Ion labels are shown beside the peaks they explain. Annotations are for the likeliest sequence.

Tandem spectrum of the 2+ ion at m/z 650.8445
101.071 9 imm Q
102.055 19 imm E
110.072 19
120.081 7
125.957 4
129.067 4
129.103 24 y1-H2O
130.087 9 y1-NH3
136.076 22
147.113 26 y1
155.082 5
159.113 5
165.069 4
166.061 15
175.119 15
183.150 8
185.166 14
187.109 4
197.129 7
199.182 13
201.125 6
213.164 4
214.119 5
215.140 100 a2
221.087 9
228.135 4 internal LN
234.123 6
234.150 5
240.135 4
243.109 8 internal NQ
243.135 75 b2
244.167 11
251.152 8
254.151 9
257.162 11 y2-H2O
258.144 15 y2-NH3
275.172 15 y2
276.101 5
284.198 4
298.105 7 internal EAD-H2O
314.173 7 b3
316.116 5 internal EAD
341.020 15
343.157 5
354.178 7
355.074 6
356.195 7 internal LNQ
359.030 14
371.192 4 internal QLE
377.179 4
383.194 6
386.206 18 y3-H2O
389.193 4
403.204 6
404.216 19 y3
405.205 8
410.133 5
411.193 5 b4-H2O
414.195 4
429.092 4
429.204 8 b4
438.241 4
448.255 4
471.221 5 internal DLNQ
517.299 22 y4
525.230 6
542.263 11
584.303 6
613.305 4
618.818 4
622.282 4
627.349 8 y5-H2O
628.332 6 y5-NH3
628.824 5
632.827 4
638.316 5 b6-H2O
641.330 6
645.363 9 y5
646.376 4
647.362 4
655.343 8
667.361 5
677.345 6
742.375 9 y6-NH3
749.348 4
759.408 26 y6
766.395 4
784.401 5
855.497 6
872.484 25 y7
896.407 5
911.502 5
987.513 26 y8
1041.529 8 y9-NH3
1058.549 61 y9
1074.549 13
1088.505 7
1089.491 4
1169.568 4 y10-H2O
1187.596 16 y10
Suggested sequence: LEADLNQLEQK (99%)
Modifications: none
Theoretical neutral mass: 1299.6670 Da
Explained intensity: 58%
Cleavages seen: 10 of 10
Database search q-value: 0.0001
Protein match: Mitochondrial inner membrane i-AAA protease supercomplex subunit MGR3 (MGR3, Q04472)
Observed mass: 1299.674 Da

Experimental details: Sample species: Saccharomyces cerevisiae. The study screens AMPylated (and phosphorylated) proteins in yeast mitochondria from wild-type cells and cells lacking the SelO-family AMPylase Fmp40. Percoll-purified mitochondria from both strains were analysed label-free, alongside Trx3-myc pull-downs from both backgrounds. A role for Atp16 serine 29 modification in ATP synthase coupling was then tested with point mutants. Sample details: material: mitochondria; genotype: fmp40 deletion; method: Orbitrap Exploris 480, DDA positive mode. Digestion of the proteins employed trypsin. Dissociation method: HCD.